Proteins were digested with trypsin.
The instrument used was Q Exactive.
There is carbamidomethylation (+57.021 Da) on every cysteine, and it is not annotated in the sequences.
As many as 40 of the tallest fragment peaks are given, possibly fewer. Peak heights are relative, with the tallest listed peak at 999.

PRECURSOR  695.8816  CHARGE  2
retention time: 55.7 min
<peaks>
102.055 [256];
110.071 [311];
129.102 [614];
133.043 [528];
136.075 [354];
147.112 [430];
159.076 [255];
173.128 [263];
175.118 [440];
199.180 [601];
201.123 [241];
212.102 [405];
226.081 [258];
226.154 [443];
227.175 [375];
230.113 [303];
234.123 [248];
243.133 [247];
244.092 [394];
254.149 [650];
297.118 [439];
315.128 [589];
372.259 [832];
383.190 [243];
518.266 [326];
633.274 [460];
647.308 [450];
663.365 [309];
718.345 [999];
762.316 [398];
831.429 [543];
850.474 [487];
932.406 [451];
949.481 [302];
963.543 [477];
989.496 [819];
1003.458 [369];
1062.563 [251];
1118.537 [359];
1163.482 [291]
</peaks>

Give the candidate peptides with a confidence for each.
ENALLYSDIPKK
Chance of being right: 99%

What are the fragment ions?
| m/z | ion |
|---|---|
| 102.055 | a1 |
| 129.102 | y1-H2O |
| 136.075 | imm Y |
| 147.112 | y1 |
| 226.081 | b2-H2O |
| 244.092 | b2 |
| 297.118 | b3-H2O |
| 315.128 | b3 |
| 372.259 | y3 |
| 963.543 | y8 |
Apparently also in the isolation window: ASLEGTLAETQNR (2+), giving b2 159.076, y1 175.118, y4 518.266, y5 647.308, y6 718.345, y7 831.429, y9 989.496, y10 1118.537